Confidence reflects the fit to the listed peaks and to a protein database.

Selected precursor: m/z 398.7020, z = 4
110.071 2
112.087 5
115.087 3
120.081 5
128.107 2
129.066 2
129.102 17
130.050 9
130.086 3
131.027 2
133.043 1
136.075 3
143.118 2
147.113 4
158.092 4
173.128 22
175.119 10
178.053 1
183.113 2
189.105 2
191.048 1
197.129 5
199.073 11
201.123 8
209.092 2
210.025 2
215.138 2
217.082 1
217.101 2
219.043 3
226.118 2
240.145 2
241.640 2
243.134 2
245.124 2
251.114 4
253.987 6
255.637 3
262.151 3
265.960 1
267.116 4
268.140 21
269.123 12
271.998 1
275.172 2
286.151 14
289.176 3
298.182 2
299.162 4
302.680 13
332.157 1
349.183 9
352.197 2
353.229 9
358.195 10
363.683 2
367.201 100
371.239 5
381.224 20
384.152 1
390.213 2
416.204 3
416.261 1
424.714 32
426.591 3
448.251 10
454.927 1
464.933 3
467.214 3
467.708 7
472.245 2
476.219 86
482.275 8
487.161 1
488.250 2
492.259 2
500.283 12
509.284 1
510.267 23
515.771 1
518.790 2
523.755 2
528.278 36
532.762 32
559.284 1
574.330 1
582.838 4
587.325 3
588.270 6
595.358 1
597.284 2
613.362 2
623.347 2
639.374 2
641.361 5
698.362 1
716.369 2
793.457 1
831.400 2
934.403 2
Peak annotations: y(1) 175.12, y(2) 262.15, y(3) 349.18, y(4) 448.25, y(5)++ 302.68, y(6)++ 367.20, y(7)++ 424.71, y(8)++ 476.22, y(9)++ 532.76, y(10)++ 597.28, y(12)+++ 488.25, b(2) 286.15, b(4) 528.28, b(5) 641.36, y(1)-NH3 158.09, y(2)-NH3 245.12, y(3)-NH3 332.16, y(5)-NH3 587.33, y(6)-NH3 716.37, y(6)-H2O++ 358.20, y(7)-NH3 831.40, y(7)-NH3++ 416.20, y(8)-NH3 934.40, y(8)-H2O++ 467.21, y(8)-NH3++ 467.71, y(9)-H2O++ 523.76, b(2)-H2O 268.14, b(2)-NH3 269.12, b(3)-H2O 381.22, b(4)-H2O 510.27, b(4)-H2O++ 255.64, b(5)-H2O 623.35, b(6)-H2O++ 363.68, a(3) 371.24, a(4) 500.28, a(5) 613.36, int. LC-CO 189.11, int. CD-CO 191.05, int. LE-CO 215.14, int. LC 217.10, int. CD 219.04, int. LE 243.13, imm R-NH3 112.09
Peptide: ERLELCDERVSSR
Confidence: confident
Modified residues: none | Chemical formula: C63H110N22O24S | Monoisotopic mass: 1590.7784 Da | Precursor error: +0.3 ppm | Explained intensity: 71% | Cleavages seen: 12 of 12 | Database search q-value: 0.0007 | Organism: Homo sapiens | Precursor neutral mass: 1590.779 Da

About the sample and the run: The study covers Homo sapiens and Mus musculus. Digestion protease: trypsin. The spectra were recorded on Q Exactive.